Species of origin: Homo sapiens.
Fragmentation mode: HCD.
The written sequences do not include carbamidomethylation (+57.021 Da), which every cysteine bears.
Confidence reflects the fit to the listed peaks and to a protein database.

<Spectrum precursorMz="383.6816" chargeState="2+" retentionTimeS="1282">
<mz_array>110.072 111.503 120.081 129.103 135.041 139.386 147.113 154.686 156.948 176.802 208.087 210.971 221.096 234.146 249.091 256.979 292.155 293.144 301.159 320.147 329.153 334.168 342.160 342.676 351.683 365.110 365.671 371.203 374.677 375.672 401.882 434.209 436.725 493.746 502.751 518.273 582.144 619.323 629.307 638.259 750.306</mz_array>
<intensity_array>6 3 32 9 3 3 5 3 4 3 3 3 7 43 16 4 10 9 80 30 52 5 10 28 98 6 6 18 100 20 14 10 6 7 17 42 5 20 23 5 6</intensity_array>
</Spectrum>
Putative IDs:
  M(+15.99)TFHSK - 0.99
Calculated mass: 765.3480 Da
Precursor mass error: +0.9 ppm
Cleavages seen: 5 of 5
Species: Homo sapiens
Neutral mass: 765.349 Da
Residues the ladder does not order: none
Ions assigned:
- y1+, 147.113
- y2+, 234.146
- y3+, 371.203
- y4+, 518.273
- y5+, 619.323
- b2+, 249.091
- y1-H2O+, 129.103
- y5-H2O++, 301.159
- a2+, 221.096
- parent-CH4SO++, 351.683
- parent-H2O++, 374.677
- immonium H, 110.072
- immonium F, 120.081